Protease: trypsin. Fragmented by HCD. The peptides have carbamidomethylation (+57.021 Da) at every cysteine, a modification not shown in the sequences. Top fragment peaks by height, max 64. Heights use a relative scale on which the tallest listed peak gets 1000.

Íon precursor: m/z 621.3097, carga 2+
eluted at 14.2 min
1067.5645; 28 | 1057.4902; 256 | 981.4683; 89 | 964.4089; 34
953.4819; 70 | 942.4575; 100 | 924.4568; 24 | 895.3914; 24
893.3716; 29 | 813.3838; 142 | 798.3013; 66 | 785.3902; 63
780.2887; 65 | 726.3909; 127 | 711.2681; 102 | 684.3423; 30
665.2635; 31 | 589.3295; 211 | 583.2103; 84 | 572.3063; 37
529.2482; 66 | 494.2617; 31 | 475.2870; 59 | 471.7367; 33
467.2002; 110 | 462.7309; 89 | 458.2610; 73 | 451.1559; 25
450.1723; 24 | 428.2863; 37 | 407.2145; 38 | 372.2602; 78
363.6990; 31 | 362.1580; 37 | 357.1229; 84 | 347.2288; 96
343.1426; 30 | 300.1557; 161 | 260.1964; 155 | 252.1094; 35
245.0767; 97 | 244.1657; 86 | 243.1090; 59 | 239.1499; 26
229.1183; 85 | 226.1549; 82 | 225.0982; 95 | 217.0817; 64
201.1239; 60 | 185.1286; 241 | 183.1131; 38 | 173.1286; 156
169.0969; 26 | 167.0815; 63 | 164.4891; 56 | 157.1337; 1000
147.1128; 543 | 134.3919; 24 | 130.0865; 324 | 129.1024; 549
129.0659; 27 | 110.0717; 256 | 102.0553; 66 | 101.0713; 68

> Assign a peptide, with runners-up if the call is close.
ALDESHNQSLK (0.99)

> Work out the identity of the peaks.
m/z 147.1128: y1 +K
m/z 260.1964: y2 +L
m/z 347.2288: y3 +S
m/z 475.2870: y4 +Q
m/z 589.3295: y5 +N
m/z 726.3909: y6 +H
m/z 363.6990: y6++
m/z 407.2145: y7++ +S
m/z 942.4575: y8 +E
m/z 471.7367: y8++
m/z 1057.4902: y9 +D
m/z 529.2482: y9++
m/z 185.1286: b2 +AL
m/z 300.1557: b3 +D
m/z 895.3914: b8
m/z 129.1024: y1-H2O
m/z 130.0865: y1-NH3
m/z 458.2610: y4-NH3
m/z 572.3063: y5-NH3
m/z 924.4568: y8-H2O
m/z 462.7309: y8-H2O++
m/z 964.4089: b9-H2O
m/z 157.1337: a2
m/z 173.1286: int(SL-CO)
m/z 183.1131: int(SL-H2O)
m/z 201.1239: int(SL)
m/z 217.0817: int(ES)
m/z 225.0982: int(SH)
m/z 229.1183: int(LD)
m/z 243.1090: int(NQ)
m/z 245.0767: int(DE)
m/z 252.1094: int(HN)
m/z 467.2002: int(SHNQ)
m/z 101.0713: immonium Q
m/z 102.0553: immonium E
m/z 110.0717: immonium H

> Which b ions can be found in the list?
b2, b3 and b8.